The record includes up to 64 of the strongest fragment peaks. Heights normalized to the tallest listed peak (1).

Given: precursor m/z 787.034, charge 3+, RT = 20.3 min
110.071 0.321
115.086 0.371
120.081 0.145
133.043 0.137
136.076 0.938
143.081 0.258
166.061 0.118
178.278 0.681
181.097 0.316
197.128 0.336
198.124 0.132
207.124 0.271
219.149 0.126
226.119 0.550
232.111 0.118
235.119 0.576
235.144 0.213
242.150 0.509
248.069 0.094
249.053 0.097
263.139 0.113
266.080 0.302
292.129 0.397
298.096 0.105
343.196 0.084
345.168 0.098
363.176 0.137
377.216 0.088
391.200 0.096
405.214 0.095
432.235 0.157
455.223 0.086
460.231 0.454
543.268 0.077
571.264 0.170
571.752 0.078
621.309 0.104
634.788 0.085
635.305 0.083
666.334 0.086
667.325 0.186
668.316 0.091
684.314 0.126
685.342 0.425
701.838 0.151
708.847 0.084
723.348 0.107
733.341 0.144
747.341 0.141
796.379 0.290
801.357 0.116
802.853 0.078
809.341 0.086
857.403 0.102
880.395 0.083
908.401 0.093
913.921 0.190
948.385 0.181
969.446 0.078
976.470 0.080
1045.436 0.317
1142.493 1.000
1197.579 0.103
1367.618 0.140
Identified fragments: {"y8": 948.385, "y9": 1045.436, "y10": 1142.493, "y10++": 571.752, "y12": 1367.618, "y12++": 684.314, "y14++": 801.357, "y16++": 913.921, "b2": 143.081, "b3": 242.150, "b4": 405.214, "y17-NH3++": 969.446, "a2": 115.086, "a4": 377.216, "internal-QPH": 363.176, "internal-VYQ": 391.200, "internal-PQPH": 460.231, "internal-PQPHPQ": 685.342, "H immonium": 110.071, "C(cam) immonium": 133.043, "Y immonium": 136.076}
Candidates:
  AAVYQPQPHPQPPPYGHC[+57.0215]VTD, 90%
Formula: C106H151N29O31S
Calculated mass: 2358.0852 Da
Protein match: Fibronectin (FN1, P02751)
Protein's organism: Homo sapiens

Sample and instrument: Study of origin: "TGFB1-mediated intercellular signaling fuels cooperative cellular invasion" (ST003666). The material is from Homo sapiens. Recorded for this sample: material: conditioned medium; strain: follower subpopulation. The digestion used trypsin. Measured on Thermo Orbitrap Fusion Lumos Tribrid (HCD).